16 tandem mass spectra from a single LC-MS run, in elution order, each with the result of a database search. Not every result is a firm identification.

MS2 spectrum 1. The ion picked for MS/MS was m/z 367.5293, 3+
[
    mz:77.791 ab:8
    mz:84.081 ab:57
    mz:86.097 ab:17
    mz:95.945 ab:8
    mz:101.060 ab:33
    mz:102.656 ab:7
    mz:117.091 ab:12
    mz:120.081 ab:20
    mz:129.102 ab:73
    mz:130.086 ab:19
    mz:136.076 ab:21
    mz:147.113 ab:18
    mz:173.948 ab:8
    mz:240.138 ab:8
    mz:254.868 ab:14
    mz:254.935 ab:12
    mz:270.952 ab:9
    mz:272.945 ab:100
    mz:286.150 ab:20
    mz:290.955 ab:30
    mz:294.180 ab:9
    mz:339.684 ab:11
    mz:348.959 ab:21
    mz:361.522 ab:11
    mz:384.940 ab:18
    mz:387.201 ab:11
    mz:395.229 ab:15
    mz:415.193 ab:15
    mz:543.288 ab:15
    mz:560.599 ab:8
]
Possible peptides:
1) REEKYTFK - secure
Observed mass: 1099.566 Da
Interpreted peaks: 84.081 immonium K-17, 120.081 immonium F, 129.102 y1-18, 130.086 y1-17, 136.076 immonium Y, 147.113 y1, 286.150 b2, 294.180 y2, 361.522 p-18^3, 387.201 a3, 395.229 y3, 415.193 b3, 543.288 b4

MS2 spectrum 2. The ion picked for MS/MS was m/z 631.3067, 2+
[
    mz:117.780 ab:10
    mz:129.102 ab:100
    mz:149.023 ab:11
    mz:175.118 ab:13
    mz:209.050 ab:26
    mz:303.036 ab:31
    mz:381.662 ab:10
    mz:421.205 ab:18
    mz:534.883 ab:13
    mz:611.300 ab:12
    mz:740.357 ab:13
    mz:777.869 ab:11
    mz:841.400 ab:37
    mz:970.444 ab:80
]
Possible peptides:
1) YKETSSDYIR - probable
Observed mass: 1260.599 Da
Interpreted peaks: 175.118 y1, 421.205 b3, 740.357 y6, 841.400 y7, 970.444 y8

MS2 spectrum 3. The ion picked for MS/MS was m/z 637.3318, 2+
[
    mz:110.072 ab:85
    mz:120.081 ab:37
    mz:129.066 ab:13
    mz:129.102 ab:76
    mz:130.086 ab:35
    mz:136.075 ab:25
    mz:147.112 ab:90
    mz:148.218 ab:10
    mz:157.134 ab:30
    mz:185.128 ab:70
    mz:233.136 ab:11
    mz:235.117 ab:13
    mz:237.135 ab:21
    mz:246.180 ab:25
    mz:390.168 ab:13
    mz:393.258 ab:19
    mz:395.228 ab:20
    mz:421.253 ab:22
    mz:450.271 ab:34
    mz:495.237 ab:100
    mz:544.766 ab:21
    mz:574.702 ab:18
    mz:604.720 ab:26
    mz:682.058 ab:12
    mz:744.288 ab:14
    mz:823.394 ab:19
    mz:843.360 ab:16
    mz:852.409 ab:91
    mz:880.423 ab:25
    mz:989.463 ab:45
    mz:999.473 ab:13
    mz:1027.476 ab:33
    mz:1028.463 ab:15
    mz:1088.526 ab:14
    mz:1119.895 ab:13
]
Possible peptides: no confident match
Observed mass: 1272.649 Da
Seems to contain ions of: ALVHGETDGFVK/2 at m/z 636.83, with 147.112 y1, 185.128 b2, 246.180 y2, 421.253 b4, 450.271 y4, 823.394 b8, 852.409 y8, 989.463 y9

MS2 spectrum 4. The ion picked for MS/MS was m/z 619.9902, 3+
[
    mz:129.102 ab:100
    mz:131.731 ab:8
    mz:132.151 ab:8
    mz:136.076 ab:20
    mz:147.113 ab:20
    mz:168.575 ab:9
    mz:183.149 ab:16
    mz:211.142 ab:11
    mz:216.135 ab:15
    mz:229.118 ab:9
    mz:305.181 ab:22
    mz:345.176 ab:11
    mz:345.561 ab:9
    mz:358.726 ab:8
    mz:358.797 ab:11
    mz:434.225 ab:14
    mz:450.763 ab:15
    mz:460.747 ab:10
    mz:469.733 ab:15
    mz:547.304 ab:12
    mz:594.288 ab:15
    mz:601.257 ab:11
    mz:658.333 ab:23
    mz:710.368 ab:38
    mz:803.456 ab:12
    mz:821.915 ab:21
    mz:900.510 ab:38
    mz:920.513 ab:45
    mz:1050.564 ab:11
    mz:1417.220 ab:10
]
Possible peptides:
1) SKEVVHEEPIYIEGTK - secure
Observed mass: 1856.949 Da
Interpreted peaks: 129.102 y1-18, 136.076 immonium Y, 147.113 y1, 183.149 int PI-28, 211.142 int PI, 216.135 b2, 229.118 int EV, 305.181 y3, 345.176 b3, 434.225 y4, 469.733 b8^2, 547.304 y5, 658.333 y11^2, 710.368 y6, 821.915 y14^2, 920.513 y8

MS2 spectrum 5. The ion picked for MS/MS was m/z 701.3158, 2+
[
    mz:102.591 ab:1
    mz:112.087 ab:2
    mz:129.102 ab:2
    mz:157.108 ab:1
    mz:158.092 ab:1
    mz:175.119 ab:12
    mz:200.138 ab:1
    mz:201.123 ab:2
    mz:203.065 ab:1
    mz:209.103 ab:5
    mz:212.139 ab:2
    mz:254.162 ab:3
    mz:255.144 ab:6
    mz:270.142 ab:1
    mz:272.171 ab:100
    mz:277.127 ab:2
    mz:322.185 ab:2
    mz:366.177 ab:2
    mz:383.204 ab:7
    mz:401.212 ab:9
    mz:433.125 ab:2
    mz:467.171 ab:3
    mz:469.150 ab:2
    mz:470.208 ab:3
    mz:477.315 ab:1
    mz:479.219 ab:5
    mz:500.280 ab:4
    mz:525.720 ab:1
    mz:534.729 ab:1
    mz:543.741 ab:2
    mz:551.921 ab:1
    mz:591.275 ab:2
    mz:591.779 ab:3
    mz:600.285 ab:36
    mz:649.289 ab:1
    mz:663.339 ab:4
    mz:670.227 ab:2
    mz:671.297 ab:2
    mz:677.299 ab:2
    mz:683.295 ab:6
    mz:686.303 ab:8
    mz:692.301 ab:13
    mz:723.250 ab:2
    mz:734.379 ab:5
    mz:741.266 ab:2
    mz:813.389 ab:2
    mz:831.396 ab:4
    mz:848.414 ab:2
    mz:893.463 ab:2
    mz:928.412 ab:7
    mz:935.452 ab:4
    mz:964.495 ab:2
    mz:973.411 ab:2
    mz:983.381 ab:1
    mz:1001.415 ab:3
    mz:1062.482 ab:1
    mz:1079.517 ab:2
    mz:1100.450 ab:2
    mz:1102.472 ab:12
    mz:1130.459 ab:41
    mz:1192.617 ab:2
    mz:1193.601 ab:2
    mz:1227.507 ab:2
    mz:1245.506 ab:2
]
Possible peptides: no peptide assigned
Observed mass: 1400.617 Da

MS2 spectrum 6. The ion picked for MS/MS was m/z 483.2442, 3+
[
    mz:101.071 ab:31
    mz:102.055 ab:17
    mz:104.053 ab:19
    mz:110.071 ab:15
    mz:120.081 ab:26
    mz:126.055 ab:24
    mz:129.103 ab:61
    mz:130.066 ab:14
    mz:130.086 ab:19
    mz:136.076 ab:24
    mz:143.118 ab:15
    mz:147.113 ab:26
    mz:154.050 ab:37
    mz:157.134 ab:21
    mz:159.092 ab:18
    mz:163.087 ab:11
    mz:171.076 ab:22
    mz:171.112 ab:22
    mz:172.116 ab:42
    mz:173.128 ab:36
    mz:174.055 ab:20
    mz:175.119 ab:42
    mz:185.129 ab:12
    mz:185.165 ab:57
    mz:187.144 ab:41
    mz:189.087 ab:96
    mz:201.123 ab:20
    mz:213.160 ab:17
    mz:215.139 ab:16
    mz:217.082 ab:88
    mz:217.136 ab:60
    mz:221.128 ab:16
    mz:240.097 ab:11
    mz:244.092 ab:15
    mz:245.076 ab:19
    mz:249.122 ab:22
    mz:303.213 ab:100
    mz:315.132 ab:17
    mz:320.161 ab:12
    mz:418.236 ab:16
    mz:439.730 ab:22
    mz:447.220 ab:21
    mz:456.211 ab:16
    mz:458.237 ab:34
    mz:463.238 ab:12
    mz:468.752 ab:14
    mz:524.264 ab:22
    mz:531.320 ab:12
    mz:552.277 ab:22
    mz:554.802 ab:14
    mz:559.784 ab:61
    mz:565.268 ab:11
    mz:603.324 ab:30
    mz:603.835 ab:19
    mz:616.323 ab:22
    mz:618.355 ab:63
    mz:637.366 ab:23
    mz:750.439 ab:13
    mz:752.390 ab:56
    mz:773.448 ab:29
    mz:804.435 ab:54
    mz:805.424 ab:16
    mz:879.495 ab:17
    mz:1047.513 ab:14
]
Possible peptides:
1) SEIADQWSLDKR - secure
Observed mass: 1446.711 Da
Interpreted peaks: 101.071 immonium Q, 102.055 immonium E, 159.092 immonium W, 175.119 y1, 189.087 a2, 217.082 b2, 303.213 y2, 315.132 int ADQ, 418.236 y3, 458.237 y7-17^2, 524.264 y8^2, 531.320 y4, 559.784 y9^2, 616.323 y10^2, 618.355 y5, 804.435 y6, 1047.513 y8

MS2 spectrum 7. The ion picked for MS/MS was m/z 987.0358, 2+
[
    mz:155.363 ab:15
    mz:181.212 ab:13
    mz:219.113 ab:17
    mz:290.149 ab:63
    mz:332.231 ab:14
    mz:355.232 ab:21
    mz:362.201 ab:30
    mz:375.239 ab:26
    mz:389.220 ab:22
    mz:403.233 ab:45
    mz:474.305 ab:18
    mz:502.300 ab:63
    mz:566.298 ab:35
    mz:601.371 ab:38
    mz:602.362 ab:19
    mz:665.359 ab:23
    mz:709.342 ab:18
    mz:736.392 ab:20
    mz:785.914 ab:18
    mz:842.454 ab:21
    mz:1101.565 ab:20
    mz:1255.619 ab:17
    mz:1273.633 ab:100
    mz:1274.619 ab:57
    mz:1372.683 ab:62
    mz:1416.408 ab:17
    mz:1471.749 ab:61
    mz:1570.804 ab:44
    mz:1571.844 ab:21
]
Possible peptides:
1) FAALVVVGDKNGHVGFGTGK - secure
Observed mass: 1972.057 Da
Interpreted peaks: 219.113 b2, 290.149 b3, 355.232 int AALV, 362.201 y4, 375.239 a4, 403.233 b4, 474.305 a5, 502.300 b5, 566.298 y6, 601.371 b6, 665.359 y7, 736.392 y15^2, 785.914 y16^2, 842.454 y17^2, 1101.565 y11, 1255.619 y13-18, 1273.633 y13, 1372.683 y14, 1471.749 y15, 1570.804 y16

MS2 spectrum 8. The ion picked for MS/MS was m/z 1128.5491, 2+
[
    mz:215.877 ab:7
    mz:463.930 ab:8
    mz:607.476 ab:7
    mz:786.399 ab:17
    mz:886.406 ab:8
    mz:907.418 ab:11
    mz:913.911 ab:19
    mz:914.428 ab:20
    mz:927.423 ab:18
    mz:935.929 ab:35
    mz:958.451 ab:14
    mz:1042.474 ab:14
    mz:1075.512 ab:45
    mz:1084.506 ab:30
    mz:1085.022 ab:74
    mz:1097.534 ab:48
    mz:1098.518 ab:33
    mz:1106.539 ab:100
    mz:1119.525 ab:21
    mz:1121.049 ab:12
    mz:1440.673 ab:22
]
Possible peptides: unknown
Observed mass: 2255.084 Da

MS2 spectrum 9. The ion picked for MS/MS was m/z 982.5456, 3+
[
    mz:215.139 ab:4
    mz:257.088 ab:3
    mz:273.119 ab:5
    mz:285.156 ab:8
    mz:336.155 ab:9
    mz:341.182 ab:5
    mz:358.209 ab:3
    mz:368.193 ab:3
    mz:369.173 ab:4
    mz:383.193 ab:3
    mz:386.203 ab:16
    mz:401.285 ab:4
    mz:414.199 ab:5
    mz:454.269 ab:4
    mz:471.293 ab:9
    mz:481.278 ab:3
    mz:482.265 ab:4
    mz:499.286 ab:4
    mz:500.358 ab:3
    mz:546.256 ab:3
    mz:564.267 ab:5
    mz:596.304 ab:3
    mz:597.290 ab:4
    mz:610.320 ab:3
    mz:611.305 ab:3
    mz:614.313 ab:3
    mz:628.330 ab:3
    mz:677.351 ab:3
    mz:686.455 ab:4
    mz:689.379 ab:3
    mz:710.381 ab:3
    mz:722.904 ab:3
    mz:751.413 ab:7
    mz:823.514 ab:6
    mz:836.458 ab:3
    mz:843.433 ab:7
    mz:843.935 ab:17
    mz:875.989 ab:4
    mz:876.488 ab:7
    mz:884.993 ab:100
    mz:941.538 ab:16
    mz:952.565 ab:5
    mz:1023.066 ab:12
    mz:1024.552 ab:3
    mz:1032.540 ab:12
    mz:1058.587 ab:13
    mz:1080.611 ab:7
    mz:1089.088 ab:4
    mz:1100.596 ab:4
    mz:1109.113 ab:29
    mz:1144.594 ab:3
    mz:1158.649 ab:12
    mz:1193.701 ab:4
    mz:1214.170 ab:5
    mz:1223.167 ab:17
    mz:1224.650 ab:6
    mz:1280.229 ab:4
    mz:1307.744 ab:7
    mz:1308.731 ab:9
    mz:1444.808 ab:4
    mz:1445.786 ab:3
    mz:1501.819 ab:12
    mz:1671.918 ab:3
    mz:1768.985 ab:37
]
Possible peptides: no confident match
Observed mass: 2944.615 Da
Seems to contain ions of: LTNGIEVTAYIPGIGHNLQEHSVVLIR/3 at m/z 981.87, with 215.139 b2, 386.203 b4, 401.285 y3, 499.286 b5, 500.358 y4, 628.330 b6, 686.455 y6, 823.514 y7, 1080.611 y9, 1193.701 y10, 1307.744 y11, 1444.808 y12, 1501.819 y13, 1768.985 y16

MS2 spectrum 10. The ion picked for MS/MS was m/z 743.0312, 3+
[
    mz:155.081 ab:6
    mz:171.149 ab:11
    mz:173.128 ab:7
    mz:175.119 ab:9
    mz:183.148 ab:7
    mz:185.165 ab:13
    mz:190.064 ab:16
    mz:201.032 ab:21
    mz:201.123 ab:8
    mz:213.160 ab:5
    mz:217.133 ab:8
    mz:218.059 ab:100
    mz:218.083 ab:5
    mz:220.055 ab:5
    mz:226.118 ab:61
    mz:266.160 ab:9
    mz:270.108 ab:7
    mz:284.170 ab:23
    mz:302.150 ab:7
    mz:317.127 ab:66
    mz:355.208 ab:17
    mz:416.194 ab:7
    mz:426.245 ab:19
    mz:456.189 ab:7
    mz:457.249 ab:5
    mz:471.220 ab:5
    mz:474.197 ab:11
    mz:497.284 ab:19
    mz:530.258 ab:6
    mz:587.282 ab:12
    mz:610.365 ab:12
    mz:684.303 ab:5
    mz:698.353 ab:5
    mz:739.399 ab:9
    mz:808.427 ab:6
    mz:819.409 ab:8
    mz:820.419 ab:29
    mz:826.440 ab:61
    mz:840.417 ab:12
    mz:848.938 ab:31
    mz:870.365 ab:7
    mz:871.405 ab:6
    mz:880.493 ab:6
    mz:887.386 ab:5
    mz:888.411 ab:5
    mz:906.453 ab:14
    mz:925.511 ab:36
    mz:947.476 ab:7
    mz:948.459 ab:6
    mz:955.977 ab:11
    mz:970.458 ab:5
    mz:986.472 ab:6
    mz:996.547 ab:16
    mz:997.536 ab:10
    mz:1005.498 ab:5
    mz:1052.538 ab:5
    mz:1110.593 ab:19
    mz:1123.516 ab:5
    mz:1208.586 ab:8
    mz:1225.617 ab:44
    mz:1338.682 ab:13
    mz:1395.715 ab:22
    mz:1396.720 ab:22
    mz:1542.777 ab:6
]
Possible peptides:
1) GC[Carbamidomethyl]VVDGPFGLDNAVSELAAAHK - secure
Observed mass: 2226.072 Da
Interpreted peaks: 155.081 int GP, 190.064 a2, 218.059 b2, 266.160 y2-18, 270.108 int DGP, 284.170 y2, 302.150 int GPF, 317.127 b3, 355.208 y3, 416.194 b4, 426.245 y4, 474.197 int C[Carbamidomethyl]VVD, 497.284 y5, 530.258 int PFGLD, 610.365 y6, 698.353 y14^2, 739.399 y7, 808.427 y8-18, 820.419 y16^2, 826.440 y8, 840.417 y17-17^2, 848.938 y17^2, 906.453 y18^2, 925.511 y9, 947.476 y19-17^2, 955.977 y19^2, 996.547 y10, 1110.593 y11, 1208.586 y12-17, 1225.617 y12, 1338.682 y13, 1395.715 y14, 1396.720 y14 13C, 1542.777 y15

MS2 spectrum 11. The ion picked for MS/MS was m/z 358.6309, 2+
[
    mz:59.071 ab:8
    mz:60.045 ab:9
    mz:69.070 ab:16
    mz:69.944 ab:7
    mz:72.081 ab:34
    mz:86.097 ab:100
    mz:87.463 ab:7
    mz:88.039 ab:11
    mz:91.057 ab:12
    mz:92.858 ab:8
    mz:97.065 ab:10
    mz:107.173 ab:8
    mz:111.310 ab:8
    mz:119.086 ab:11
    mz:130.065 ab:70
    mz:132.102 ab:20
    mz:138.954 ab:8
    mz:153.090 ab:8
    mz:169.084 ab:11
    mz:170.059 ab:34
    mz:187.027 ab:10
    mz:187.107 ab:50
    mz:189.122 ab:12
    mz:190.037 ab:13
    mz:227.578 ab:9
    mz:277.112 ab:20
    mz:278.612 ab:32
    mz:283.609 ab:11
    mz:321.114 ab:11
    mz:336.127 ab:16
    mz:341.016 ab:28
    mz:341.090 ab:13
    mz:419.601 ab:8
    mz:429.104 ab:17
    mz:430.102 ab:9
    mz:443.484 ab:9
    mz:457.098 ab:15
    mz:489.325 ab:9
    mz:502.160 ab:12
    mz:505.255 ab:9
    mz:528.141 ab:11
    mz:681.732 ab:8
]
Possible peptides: unassigned
Observed mass: 715.247 Da

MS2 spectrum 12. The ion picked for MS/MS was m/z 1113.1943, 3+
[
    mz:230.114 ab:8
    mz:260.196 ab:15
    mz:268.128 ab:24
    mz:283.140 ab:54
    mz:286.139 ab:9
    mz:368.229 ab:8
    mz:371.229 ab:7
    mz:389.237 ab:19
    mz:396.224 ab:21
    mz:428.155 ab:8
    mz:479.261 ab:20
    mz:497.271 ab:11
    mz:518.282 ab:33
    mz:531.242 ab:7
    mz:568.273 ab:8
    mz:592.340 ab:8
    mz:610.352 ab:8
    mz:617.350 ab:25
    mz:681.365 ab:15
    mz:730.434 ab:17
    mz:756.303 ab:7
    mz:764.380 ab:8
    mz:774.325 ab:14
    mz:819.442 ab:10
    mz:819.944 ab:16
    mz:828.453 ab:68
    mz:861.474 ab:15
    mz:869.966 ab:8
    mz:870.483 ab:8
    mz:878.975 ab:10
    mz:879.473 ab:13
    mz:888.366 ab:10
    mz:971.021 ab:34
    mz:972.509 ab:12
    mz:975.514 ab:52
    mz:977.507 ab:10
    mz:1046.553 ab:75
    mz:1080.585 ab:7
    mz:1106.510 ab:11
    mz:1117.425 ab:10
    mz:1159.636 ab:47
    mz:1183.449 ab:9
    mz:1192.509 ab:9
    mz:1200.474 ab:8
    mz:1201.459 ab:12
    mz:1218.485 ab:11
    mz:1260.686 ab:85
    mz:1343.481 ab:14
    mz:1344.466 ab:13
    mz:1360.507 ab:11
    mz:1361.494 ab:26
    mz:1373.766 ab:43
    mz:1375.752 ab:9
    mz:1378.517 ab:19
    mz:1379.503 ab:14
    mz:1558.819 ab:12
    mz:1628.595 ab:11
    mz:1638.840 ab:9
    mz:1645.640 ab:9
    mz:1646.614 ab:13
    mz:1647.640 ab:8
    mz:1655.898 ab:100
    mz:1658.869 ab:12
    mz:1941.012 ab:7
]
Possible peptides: unknown
Observed mass: 3336.561 Da

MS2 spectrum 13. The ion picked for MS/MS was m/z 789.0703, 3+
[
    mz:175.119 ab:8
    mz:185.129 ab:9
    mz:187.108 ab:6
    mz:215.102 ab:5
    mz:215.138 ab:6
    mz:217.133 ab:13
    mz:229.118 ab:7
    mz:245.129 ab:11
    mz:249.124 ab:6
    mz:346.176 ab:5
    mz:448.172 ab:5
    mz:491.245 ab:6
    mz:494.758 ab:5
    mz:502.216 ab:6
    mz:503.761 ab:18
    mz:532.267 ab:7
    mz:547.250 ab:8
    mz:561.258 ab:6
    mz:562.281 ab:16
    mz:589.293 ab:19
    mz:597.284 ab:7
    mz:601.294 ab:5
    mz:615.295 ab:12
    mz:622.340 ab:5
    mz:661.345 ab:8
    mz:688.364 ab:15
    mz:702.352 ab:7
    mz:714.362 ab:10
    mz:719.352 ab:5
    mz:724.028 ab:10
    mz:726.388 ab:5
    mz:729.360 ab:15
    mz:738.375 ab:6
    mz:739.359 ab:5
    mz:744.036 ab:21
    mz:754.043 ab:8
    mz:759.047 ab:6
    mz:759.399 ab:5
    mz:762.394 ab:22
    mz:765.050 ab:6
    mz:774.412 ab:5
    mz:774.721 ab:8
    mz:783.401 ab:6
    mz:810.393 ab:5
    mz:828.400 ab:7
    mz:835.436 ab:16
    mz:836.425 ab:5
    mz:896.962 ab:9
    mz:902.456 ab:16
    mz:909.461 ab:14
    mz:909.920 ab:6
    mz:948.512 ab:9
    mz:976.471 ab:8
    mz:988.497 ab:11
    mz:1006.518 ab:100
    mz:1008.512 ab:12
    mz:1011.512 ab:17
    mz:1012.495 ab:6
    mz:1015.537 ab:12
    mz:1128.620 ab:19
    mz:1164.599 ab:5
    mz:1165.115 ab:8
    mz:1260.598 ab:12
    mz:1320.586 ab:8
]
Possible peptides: unknown
Observed mass: 2364.189 Da

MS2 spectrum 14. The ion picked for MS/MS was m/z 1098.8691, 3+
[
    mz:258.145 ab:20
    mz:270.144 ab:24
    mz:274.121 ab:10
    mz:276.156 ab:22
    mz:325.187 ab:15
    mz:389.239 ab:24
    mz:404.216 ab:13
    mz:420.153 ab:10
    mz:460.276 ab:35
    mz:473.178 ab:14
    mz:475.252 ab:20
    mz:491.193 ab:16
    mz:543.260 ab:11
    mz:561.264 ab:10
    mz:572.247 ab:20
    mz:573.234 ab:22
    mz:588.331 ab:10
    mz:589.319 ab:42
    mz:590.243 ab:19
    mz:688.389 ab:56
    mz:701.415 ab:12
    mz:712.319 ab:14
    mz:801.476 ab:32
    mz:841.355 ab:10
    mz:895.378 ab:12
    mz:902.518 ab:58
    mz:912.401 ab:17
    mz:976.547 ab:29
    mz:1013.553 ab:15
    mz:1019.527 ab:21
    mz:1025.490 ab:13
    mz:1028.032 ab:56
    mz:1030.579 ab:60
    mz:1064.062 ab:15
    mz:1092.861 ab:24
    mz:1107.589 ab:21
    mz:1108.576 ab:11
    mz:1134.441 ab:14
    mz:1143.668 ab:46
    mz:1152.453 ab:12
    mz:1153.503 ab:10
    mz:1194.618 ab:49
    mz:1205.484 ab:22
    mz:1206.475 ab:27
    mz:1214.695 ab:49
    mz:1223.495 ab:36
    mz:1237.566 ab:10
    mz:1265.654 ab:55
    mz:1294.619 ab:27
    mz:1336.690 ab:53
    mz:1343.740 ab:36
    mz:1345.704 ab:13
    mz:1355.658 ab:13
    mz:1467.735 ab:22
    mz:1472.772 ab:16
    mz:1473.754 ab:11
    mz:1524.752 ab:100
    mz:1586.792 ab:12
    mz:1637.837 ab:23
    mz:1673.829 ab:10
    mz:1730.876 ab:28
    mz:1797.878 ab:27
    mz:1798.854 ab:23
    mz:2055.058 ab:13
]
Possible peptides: unidentified
Observed mass: 3293.585 Da
Seems to contain ions of: VSTIC[Carbamidomethyl]IGMAASMGAFLLAAGEK/2 at m/z 1099.56, with 276.156 y2, 404.216 y4, 475.252 y5, 588.331 y6, 701.415 y7, 976.547 y10, 1107.589 y11, 1194.618 y12, 1265.654 y13, 1336.690 y14, 1467.735 y15, 1524.752 y16, 1637.837 y17, 1797.878 y18

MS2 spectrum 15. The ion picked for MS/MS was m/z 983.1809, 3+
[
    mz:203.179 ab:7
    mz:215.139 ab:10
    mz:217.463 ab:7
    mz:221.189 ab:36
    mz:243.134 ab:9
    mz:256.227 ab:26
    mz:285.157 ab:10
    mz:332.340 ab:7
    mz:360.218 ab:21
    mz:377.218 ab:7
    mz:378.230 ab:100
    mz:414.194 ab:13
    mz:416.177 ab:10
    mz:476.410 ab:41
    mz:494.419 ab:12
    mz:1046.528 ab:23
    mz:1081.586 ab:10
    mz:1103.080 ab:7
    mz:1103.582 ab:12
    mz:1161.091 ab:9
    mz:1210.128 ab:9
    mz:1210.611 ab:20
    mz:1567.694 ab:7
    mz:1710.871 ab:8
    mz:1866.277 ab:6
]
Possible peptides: unknown
Observed mass: 2946.521 Da

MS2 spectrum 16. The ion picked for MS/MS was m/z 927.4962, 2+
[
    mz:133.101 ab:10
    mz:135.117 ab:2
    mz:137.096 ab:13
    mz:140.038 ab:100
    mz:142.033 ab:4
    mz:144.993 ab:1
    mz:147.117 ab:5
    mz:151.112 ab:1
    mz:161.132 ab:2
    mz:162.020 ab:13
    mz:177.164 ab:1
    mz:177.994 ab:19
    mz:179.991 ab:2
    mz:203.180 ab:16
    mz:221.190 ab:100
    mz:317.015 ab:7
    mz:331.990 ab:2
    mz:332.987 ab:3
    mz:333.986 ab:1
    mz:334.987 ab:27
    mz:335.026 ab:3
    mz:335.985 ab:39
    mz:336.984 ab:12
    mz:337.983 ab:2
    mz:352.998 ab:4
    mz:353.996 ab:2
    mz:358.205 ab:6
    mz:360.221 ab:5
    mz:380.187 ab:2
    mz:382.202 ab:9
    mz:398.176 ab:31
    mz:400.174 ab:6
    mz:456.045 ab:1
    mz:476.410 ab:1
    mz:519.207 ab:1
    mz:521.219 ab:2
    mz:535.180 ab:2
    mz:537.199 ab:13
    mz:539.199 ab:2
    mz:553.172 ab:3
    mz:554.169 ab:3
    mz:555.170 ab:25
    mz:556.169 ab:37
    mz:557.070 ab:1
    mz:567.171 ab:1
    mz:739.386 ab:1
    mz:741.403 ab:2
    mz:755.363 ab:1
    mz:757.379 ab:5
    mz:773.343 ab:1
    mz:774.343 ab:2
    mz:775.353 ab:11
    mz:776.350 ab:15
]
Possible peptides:
1) KLAEMWAKGLHVEWR - uncertain
Observed mass: 1852.978 Da
Interpreted peaks: none

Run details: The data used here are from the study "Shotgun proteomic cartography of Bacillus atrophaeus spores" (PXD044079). Taxon: Bacillus atrophaeus ATCC 9372. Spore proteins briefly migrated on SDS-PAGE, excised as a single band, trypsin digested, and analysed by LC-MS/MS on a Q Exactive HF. Recorded for this sample: strain: ATCC 9372; material: spores; extract: SDS-PAGE single band, trypsin digest. Proteolysis: trypsin. The instrument in this experiment was Q Exactive HF.